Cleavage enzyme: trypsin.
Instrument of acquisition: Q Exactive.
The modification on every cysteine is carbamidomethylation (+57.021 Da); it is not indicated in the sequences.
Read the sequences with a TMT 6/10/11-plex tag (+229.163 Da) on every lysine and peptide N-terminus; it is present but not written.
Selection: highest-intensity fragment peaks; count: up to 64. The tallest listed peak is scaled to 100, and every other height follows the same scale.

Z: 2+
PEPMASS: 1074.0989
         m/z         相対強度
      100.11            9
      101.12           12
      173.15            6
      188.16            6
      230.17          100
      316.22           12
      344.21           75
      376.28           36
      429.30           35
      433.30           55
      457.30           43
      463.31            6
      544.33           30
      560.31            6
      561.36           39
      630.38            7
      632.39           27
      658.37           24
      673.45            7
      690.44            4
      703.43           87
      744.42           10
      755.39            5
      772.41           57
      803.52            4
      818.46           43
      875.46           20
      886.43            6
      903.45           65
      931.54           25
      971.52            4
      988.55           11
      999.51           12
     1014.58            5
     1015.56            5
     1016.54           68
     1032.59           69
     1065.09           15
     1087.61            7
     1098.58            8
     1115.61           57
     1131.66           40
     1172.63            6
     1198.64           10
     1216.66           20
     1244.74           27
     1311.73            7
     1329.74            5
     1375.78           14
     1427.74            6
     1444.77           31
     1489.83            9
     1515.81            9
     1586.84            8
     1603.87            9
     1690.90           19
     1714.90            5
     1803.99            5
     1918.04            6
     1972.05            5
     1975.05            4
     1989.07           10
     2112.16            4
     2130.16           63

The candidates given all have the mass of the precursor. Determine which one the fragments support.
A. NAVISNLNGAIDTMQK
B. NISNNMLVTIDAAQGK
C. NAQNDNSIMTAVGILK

Selected: B, NISNNMLVTIDAAQGK.

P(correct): 99%
Assignments: tag ion 230.17, a1 316.22, b1 344.21, y1 376.28, a2 429.30, y2 433.30, b2 457.30, b3 544.33, y3 561.36, a4 630.38, y4 632.39, b4 658.37, y5 703.43, a5 744.42, b5-17 755.39, b5 772.41, y6 818.46, a6 875.46, b6-17 886.43, b6 903.45, y7 931.54, a7 988.55, b7-17 999.51, y8-18 1014.58, y8-17 1015.56, b7 1016.54, y8 1032.59, precursor-18(2+) 1065.09, a8 1087.61, b8-17 1098.58, b8 1115.61, y9 1131.66, b9-18 1198.64, b9 1216.66, y10 1244.74, b10-18 1311.73, b10 1329.74, y11 1375.78, b11-17 1427.74, b11 1444.77, y12 1489.83, b12 1515.81, b13 1586.84, y13 1603.87, y14 1690.90, b14 1714.90, y15 1803.99